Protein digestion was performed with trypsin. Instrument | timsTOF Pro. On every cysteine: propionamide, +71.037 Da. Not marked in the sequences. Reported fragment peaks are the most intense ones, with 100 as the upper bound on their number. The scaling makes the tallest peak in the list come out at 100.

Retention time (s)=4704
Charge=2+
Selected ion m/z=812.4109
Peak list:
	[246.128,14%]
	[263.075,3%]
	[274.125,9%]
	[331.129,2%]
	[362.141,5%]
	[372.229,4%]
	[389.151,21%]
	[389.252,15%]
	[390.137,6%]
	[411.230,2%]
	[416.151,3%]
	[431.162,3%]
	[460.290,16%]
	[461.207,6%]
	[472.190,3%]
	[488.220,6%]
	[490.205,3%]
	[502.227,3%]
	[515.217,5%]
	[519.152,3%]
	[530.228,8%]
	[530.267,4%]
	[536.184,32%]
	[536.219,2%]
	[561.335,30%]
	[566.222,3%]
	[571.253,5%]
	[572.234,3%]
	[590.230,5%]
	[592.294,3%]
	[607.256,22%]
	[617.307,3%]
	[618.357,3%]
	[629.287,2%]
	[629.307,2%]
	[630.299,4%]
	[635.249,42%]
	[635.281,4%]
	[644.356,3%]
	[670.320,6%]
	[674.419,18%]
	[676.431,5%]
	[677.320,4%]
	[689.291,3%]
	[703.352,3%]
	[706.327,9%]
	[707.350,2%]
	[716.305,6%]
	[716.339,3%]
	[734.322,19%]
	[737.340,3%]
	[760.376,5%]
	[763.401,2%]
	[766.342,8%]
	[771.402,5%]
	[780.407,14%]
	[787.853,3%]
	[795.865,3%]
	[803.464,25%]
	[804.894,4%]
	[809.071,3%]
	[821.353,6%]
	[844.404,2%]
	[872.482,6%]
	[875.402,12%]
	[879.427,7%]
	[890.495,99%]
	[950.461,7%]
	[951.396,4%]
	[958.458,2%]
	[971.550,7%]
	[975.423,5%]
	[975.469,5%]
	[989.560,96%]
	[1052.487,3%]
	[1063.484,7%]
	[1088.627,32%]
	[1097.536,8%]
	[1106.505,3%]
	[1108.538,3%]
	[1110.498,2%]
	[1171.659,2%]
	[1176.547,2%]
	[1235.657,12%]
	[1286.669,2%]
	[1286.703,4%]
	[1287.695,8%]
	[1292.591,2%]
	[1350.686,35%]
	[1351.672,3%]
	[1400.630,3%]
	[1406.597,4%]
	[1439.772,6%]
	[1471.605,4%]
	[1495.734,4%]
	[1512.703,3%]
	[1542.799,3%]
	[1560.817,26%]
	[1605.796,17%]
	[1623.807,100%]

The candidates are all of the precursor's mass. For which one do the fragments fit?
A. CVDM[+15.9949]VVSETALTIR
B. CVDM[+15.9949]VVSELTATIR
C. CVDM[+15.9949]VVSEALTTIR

B
How many b and y ions does each candidate match? 14 for A, 17 for B and 14 for C.

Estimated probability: 99%
Fragment ions: a2 at 246.128; b2 at 274.125; internal-VDM[+15.9949] at 362.141; y3-NH3 at 372.229; b3 at 389.151; y3 at 389.252; y4 at 460.290; internal-VDM[+15.9949]V at 461.207; b4 at 536.184; y5 at 561.335; b5-CH4SO at 571.253; a5 at 607.256; b5 at 635.249; b6-CH4SO at 670.320; y6 at 674.419; a6 at 706.327; b6-H2O at 716.305; b6 at 734.322; parent-CH4SO++ at 780.407; y7 at 803.464; b7 at 821.353; y8-H2O at 872.482; y8 at 890.495; y9-H2O at 971.550; y9 at 989.560; b9 at 1063.484; y10 at 1088.627; y11 at 1235.657; y12-CH4SO at 1286.703; y12 at 1350.686; parent at 1623.807